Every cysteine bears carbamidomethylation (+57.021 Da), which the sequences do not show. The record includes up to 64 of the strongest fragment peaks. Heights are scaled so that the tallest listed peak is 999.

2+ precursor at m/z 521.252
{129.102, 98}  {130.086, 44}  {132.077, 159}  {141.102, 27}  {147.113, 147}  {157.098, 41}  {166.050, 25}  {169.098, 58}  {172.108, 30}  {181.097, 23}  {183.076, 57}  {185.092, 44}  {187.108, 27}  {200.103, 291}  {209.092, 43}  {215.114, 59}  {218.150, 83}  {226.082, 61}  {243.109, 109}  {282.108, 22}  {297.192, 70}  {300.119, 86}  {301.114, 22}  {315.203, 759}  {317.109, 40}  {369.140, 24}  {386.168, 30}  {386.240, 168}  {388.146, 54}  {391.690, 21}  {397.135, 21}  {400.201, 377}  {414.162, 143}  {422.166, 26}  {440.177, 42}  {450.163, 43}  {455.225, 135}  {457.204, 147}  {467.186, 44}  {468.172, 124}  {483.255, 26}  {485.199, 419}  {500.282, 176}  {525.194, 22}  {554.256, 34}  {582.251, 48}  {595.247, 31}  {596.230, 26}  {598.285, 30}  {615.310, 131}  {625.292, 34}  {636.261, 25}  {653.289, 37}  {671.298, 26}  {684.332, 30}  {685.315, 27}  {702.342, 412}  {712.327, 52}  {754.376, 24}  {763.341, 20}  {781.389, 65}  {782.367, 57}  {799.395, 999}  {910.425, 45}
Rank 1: (carb)-AQPSDNAPAK, probability 99%
Modifications: carbamylation on the N-terminus
Matched intensity: 78%
Protein match: Myc box-dependent-interacting protein 1 (BIN1, O00499)
Protein positions: 283-292
Taxon: Homo sapiens
Matched peaks:
147.113 y1
218.150 y2
315.203 y3
386.240 y4
500.282 y5
615.310 y6
702.342 y7
799.395 y8
400.201 y8^2
243.109 b2
129.102 y1-H2O
130.086 y1-NH3
297.192 y3-H2O
483.255 y5-NH3
598.285 y6-NH3
684.332 y7-H2O
685.315 y7-NH3
781.389 y8-H2O
782.367 y8-NH3
391.690 y8-NH3^2
910.425 y9-NH3
455.225 y9-H2O^2
226.082 b2-NH3
525.194 b5-NH3
215.114 a2
141.102 internal-AP-CO
157.098 internal-PS-CO
169.098 internal-AP
185.092 internal-PS
282.108 internal-PSD-H2O
300.119 internal-PSD
301.114 internal-DNA
317.109 internal-SDN
388.146 internal-SDNA
414.162 internal-PSDN
485.199 internal-PSDNA
582.251 internal-PSDNAP

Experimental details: The sample was prepared from Homo sapiens. Experimental condition: clinical group: histologically normal; time: adult; material: CD4+ T cells; extract: basic reversed-phase peptide fractionation; method: basic reversed-phase fractionation, LTQ Orbitrap Elite; fraction: 13. The protease used was trypsin. The fragments were produced by HCD.